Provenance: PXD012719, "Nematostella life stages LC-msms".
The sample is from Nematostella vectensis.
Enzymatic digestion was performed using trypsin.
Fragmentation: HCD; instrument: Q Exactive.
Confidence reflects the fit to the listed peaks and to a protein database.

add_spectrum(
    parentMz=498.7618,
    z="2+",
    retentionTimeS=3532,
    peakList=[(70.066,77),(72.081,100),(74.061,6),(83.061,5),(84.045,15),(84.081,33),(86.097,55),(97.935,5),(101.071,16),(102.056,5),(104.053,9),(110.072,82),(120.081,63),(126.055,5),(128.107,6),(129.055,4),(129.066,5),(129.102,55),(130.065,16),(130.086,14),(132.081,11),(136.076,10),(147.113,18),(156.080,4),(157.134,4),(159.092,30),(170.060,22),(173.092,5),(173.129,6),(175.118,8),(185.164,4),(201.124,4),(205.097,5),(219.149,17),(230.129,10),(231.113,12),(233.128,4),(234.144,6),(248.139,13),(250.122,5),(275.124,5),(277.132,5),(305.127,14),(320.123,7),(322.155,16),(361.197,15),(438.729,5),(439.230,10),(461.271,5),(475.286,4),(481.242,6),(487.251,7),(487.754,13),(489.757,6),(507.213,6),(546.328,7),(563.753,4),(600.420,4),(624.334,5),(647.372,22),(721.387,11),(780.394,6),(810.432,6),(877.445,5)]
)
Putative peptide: WYTAISQK
Confidence: very strong, 99%
Mods: none
Chemical formula: C47H69N11O13
Precursor mass error: +1.4 ppm
Bonds covered: 5 of 7
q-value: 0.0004
Protein: AP complex subunit sigma (NEMVEDRAFT_v1g92832, A7RTE2)
Protein positions: 17-24
Protein's organism: Nematostella vectensis
Neutral mass: 995.509 Da
Residues the ladder does not order: I5-Q7
Fragment matches:
74.06: immonium T
84.05: immonium Q-NH3
84.08: immonium K-NH3
86.10: immonium L/I
101.07: immonium Q
129.10: y1-H2O
130.09: y1-NH3
136.08: immonium Y
147.11: y1
159.09: immonium W
322.16: a2
475.29: y4
489.76: prec-H2O++
546.33: y5
647.37: y6
810.43: y7